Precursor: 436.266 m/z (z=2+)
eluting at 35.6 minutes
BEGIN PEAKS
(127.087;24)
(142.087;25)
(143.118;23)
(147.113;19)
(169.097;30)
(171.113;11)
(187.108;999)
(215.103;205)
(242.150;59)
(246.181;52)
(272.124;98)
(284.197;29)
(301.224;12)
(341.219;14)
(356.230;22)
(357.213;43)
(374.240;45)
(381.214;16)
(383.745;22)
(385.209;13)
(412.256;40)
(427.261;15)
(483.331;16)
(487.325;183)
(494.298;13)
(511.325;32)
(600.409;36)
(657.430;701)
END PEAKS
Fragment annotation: 147.113: y1 +K | 246.181: y2 +V | 374.240: y3 +Q | 487.325: y4 +L | 600.409: y5 +I | 657.430: y6 +G | 215.103: b2 +DV | 272.124: b3 +G | 385.209: b4 +I | 356.230: y3-H2O | 357.213: y3-NH3 | 187.108: a2 | 427.261: prec-H2O^2 | 143.118: internal GI-CO | 171.113: internal GI | 242.150: internal LQ | 284.197: internal GIL | 341.219: internal LQV | 412.256: internal GILQ
Potential peptides:
* DVGILQVK 0.99
Precursor neutral mass: 870.517 Da; Order not fixed by the main ion series: D1-V2

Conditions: Sample details: run type: standard. Acquired with HCD fragmentation. Material: synthetic peptides.